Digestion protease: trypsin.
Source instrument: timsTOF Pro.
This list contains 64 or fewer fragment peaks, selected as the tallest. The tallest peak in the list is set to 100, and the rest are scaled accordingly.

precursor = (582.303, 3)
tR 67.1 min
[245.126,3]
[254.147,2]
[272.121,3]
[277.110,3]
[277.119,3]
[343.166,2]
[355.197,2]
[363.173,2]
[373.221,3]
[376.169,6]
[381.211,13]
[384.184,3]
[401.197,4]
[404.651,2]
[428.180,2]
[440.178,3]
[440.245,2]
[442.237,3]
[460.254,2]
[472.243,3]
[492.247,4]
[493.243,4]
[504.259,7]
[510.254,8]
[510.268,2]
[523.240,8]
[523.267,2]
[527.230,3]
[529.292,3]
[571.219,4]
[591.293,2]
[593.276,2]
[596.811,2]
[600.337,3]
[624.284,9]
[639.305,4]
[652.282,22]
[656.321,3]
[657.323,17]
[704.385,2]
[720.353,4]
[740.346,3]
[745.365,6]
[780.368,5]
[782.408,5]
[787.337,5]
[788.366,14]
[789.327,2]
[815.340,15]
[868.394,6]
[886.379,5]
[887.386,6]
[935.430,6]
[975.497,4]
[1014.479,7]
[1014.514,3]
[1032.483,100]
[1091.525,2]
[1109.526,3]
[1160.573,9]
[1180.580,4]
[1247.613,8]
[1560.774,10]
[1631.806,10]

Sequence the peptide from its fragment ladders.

Given a precursor m/z of 582.303 and a charge of 3+, the neutral mass equals 1743.887 Da.

The y ladder begins at 19.018 (water plus a proton) and is read from the C-terminus:
y 381.211: +362.193 = a gap, left open
y 510.254: +129.043 = E
y 657.323: +147.069 = F
y 788.366: +131.043 = M
y 935.430: +147.064 = F
y 1032.483: +97.053 = P
y 1160.573: +128.090 = K
y 1247.613: +87.040 = S
y 1560.774: +313.161 = a gap, left open
y 1631.806: +71.032 = A
From the final y ion to the full peptide (MH+): 113.09 = L/I

These singly charged ions give only part of the sequence: LA<gap 313.161>SKPFMFE<gap 362.193>. Each L may be isoleucine.

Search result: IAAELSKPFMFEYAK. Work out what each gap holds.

313.161: AEL, 313.164 by calculation
362.193: YAK, 362.195 by calculation
Calculated mass 1743.891 Da; observed 1743.887 Da.

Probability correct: 0.99
Peak labels: 245.126 = int(PF); 272.121 = int(AAE); 277.119 = int(FE); 373.221 = int(KPF); 376.169 = int(PFM); 381.211 = y3; 440.178 = int(FEY); 460.254 = int(SKPF); 492.247 = y4-H2O; 504.259 = int(KPFM); 510.254 = y4; 571.219 = int(MFEY); 639.305 = y5-H2O; 652.282 = int(PFMFE); 657.323 = y5; 745.365 = y12++; 788.366 = y6; 815.340 = int(PFMFEY); 935.430 = y7; 1014.479 = y8-H2O; 1032.483 = y8; 1160.573 = y9; 1247.613 = y10; 1560.774 = y13; 1631.806 = y14